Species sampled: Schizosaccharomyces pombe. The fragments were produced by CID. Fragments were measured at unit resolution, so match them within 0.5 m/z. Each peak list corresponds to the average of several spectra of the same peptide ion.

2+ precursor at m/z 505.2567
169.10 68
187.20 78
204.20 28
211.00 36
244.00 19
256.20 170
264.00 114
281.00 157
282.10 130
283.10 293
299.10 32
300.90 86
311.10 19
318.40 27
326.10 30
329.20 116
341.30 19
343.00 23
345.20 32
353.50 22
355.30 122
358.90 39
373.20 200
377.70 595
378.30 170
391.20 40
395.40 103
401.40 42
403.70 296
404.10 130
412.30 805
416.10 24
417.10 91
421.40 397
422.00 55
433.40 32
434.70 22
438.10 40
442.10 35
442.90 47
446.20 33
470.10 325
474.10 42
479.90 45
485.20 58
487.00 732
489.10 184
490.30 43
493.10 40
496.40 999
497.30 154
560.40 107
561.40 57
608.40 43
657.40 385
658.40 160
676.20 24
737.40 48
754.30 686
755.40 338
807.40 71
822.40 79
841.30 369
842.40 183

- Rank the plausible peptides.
  APSPPNQNGK
Reliability: 99%
Lower-ranked matches: nothing close

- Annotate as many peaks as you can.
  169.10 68 b2
187.20 78 y2-NH3
204.20 28 y2
211.00 36 ?
244.00 19 ?
256.20 170 b3
264.00 114 ?
281.00 157 y5 2+
282.10 130 ?
283.10 293 ?
299.10 32 ?
300.90 86 ?
311.10 19 ?
318.40 27 ?
326.10 30 ?
329.20 116 y6 2+
341.30 19 ?
343.00 23 ?
345.20 32 ?
353.50 22 ?
355.30 122 ?
358.90 39 ?
373.20 200 ?
377.70 595 y7 2+
378.30 170 ?
391.20 40 ?
395.40 103 ?
401.40 42 ?
403.70 296 ?
404.10 130 ?
412.30 805 ?
416.10 24 ?
417.10 91 ?
421.40 397 y8 2+
422.00 55 ?
433.40 32 ?
434.70 22 ?
438.10 40 ?
442.10 35 ?
442.90 47 ?
446.20 33 y4
470.10 325 y9 2+
474.10 42 ?
479.90 45 ?
485.20 58 ?
487.00 732 ?
489.10 184 ?
490.30 43 ?
493.10 40 ?
496.40 999 precursor-H2O 2+
497.30 154 ?
560.40 107 y5
561.40 57 ?
608.40 43 ?
657.40 385 y6
658.40 160 y6 iso1
676.20 24 ?
737.40 48 y7-NH3
754.30 686 y7
755.40 338 y7 iso1
807.40 71 ?
822.40 79 ?
841.30 369 y8
842.40 183 y8 iso1